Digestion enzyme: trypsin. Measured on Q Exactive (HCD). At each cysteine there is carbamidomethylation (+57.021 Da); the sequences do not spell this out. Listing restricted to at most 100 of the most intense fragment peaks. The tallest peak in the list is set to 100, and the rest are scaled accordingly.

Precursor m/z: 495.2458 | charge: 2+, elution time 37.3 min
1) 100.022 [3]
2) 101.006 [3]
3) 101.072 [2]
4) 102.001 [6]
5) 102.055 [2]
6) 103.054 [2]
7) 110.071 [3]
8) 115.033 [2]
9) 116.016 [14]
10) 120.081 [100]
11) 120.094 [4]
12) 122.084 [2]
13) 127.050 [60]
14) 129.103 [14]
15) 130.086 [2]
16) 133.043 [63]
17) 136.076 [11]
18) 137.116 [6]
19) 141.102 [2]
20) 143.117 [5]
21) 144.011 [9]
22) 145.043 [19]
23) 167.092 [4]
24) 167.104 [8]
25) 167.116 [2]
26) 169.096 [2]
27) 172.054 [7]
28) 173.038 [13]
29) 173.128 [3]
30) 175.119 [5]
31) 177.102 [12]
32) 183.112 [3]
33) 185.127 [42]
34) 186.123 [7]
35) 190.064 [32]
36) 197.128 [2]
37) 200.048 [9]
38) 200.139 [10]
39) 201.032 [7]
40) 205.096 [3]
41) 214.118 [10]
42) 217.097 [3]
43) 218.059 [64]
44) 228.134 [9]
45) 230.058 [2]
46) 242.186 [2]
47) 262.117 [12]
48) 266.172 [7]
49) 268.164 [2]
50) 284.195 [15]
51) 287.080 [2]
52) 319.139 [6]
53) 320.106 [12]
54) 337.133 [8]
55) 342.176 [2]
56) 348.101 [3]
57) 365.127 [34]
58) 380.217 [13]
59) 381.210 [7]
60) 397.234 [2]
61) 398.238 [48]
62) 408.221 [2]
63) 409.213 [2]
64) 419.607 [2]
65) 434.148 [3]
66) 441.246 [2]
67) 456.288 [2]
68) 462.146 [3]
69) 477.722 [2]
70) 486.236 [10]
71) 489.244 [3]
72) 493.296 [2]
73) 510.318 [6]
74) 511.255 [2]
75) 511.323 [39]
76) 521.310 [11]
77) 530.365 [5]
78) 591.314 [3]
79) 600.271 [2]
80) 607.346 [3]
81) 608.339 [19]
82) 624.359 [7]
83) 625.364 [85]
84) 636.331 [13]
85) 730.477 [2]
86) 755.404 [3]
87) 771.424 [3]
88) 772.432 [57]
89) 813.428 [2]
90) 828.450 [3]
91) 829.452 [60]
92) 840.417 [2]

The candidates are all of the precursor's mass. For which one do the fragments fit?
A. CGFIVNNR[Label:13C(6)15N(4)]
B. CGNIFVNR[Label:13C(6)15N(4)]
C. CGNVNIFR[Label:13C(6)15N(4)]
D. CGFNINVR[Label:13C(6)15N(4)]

Choice D, CGFNINVR[Label:13C(6)15N(4)]. Matched ions (b and y): 6 for A, 5 for B, 4 for C and 9 for D.

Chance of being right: 0.99
Matched peaks:
120.08: immonium F
133.04: a1
167.12: y1-H2O
177.10: int(GF-CO)
185.13: y1
186.12: int(NV-CO)
190.06: a2
200.05: b2-H2O
200.14: int(NI-CO)
205.10: int(GF)
214.12: int(NV)
218.06: b2
228.13: int(NI)
262.12: int(FN)
284.20: y2
319.14: int(GFN)
337.13: a3
342.18: int(NIN)
365.13: b3
381.21: y3-NH3
398.24: y3
441.25: int(NINV)
462.15: b4-NH3
486.24: precursor-H2O^2+
489.24: int(FNIN)
511.32: y4
608.34: y5-NH3
625.36: y5
755.40: y6-NH3
772.43: y6
829.45: y7